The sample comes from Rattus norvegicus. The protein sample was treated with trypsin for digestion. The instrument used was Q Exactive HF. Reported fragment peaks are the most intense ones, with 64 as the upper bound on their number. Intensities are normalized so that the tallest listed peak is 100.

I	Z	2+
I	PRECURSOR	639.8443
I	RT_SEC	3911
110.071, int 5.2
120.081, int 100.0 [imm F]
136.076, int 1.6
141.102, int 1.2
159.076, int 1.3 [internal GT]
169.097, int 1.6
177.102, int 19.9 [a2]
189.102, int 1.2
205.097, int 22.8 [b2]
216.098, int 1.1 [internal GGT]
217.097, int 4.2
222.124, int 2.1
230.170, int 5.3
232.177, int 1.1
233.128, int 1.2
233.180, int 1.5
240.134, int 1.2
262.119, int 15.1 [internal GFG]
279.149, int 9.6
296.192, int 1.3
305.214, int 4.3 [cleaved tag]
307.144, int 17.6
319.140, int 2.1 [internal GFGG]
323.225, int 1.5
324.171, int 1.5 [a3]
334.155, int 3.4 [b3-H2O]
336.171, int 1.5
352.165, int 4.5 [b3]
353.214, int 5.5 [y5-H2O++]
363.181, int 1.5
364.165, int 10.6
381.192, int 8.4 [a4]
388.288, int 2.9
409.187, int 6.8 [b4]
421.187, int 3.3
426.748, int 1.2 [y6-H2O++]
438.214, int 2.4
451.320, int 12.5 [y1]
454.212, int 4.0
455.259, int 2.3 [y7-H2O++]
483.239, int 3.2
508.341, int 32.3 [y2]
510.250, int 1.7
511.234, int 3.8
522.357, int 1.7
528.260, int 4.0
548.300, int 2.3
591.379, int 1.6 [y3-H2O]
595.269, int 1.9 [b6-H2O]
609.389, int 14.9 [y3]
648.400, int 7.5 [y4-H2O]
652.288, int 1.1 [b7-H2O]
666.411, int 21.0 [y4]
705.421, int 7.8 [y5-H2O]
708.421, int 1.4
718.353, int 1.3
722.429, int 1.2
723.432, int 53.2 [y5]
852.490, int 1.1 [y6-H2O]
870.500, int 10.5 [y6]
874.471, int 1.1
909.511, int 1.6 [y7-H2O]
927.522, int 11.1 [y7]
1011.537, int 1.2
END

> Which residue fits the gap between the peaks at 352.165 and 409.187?
A difference of 57.022 is observed; it matches glycine (G), residue mass 57.021.

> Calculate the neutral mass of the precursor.
In daltons, 1277.674, from (m/z − 1.00728) × 2.

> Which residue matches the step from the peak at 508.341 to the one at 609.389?
The gap equals 101.048 and corresponds to threonine (T), which has a residue mass of 101.048.

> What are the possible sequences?
FGFGFGGTGK[TMTpro] 99%

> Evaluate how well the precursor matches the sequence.
A theoretical m/z of 639.8437 puts the error at +0.9 ppm.

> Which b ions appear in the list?
b2, b3 and b4.